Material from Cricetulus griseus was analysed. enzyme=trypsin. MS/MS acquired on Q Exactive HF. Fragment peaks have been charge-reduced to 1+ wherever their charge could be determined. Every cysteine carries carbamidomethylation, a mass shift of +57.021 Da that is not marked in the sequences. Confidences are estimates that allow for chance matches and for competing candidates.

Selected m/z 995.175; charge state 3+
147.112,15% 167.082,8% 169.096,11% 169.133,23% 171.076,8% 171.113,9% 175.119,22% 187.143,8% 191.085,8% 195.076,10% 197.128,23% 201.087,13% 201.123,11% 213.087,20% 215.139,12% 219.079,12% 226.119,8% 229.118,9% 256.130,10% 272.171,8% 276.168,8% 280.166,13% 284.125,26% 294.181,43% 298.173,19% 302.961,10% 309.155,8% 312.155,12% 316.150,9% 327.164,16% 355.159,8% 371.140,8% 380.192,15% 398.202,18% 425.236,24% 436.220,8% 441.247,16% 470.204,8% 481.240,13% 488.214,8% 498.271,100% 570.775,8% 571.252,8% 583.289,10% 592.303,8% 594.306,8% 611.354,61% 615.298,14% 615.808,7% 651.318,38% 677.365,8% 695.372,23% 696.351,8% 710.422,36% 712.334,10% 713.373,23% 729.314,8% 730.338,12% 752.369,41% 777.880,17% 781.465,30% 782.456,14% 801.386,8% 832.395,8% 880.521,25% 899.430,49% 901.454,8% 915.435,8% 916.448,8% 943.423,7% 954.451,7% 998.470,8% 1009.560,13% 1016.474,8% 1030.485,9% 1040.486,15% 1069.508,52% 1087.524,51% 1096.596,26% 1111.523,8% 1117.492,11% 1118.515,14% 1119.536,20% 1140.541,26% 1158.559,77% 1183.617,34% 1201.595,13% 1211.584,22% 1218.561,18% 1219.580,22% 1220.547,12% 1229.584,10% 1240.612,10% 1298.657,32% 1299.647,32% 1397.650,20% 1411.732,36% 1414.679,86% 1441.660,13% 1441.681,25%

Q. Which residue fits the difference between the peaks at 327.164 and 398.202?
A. Delta = 71.038; match: alanine (A) (residue mass 71.037).

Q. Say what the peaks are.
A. 147.112 y1, 294.181 y2, 441.247 y3, 498.271 y4, 611.354 y5, 710.422 y6, 781.465 y7, 880.521 y8, 1009.560 y9, 1096.596 y10, 1183.617 y11, 1298.657 y12, 1411.732 y13, 256.130 b3, 327.164 b4, 398.202 b5, 713.373 b8, 915.435 b10, 1016.474 b11, 1087.524 b12, 1158.559 b13, 1229.584 b14, 276.168 y2-H2O, 309.155 b4-H2O, 380.192 b5-H2O, 481.240 b6-H2O, 695.372 b8-H2O, 998.470 b11-H2O, 1069.508 b12-H2O, 1140.541 b13-H2O, 1211.584 b14-H2O, 1441.681 b16-H2O, 1201.595 a14, 169.096 int(PA), 171.113 int(VA), 187.143 int(TL-CO), 197.128 int(TL-H2O), 201.087 int(AE), 201.123 int(LS), 215.139 int(TL), 226.119 int(GPA), 229.118 int(ID), 316.150 int(LSD)

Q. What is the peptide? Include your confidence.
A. TGPAATTLSDTAAAETLIDSSEVAVIGFFK
Conf.: very high

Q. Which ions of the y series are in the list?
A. y1, y2, y3, y4, y5, y6, y7, y8, y9, y10, y11, y12 and y13.

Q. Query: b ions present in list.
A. b3, b4, b5, b8, b10, b11, b12, b13 and b14.

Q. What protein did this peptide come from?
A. Protein disulfide-isomerase (P4HB, Q8R4U2), residues 135 to 164; the same sequence is also encoded elsewhere (other genes: 2).

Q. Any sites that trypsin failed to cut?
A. None were missed.